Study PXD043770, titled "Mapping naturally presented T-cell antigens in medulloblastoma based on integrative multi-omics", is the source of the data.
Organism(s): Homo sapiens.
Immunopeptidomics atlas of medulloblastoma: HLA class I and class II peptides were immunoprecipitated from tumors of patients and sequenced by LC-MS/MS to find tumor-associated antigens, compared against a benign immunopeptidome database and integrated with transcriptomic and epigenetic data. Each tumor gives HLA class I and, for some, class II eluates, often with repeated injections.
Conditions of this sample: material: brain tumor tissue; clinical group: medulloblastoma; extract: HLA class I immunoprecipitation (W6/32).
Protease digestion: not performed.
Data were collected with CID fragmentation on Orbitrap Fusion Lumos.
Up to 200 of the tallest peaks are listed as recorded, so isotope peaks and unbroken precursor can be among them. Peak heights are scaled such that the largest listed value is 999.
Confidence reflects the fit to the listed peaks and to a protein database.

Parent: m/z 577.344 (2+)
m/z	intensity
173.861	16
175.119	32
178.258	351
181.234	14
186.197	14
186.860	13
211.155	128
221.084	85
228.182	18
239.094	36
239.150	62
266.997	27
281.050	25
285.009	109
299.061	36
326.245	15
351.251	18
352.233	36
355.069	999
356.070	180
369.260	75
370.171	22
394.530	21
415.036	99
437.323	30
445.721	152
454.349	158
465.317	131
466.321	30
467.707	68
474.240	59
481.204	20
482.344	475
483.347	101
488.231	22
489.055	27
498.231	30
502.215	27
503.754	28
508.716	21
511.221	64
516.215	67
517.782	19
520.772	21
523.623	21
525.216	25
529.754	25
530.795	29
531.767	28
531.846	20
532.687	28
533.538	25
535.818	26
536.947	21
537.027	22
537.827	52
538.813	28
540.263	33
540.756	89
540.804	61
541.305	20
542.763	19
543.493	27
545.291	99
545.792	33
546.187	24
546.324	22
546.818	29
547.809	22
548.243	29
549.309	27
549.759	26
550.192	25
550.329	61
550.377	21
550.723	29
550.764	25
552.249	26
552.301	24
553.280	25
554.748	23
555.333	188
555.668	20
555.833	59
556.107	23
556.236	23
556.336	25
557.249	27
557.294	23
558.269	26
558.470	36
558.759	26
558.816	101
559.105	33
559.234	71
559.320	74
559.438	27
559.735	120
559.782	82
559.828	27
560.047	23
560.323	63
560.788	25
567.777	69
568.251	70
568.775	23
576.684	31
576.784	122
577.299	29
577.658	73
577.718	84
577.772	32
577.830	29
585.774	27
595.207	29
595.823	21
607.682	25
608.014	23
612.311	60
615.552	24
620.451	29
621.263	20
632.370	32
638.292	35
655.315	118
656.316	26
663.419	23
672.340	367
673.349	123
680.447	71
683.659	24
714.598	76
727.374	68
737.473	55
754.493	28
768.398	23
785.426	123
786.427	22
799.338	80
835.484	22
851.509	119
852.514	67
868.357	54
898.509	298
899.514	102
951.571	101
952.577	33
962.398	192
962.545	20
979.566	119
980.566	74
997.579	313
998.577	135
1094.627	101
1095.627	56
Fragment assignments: 175.119 y1 +R, 474.240 y4 +GNQ, 672.340 y6 +PT, 785.426 y7 +L, 898.509 y8 +L, 997.579 y9 +V, 369.260 b3 +RVL, 482.344 b4 +L, 680.447 b6 +PT, 737.473 b7 +G, 851.509 b8 +N, 979.566 b9 +Q, 655.315 y6-NH3, 768.398 y7-NH3, 239.150 b2-NH3, 351.251 b3-H2O, 352.233 b3-NH3, 465.317 b4-NH3, 663.419 b6-NH3, 962.545 b9-NH3, 228.182 a2, 454.349 a4, 951.571 a9, 326.245 internal VLL, 370.171 internal PTGN, 498.231 internal PTGNQ, 466.321 b4-NH3 M+1, 483.347 b4 M+1, 656.316 y6-NH3 M+1, 673.349 y6 M+1, 786.427 y7 M+1, 852.514 b8 M+1, 899.514 y8 M+1, 952.577 a9 M+1, 980.566 b9 M+1, 998.577 y9 M+1
Match: RVLLPTGNQR [0.99]
PTMs: none
Elemental formula: C49H88N18O14
Calculated monoisotopic mass: 1152.6727 Da
Backbone bonds with an ion: 8 of 9
Order not shown by the fragments: P5-T6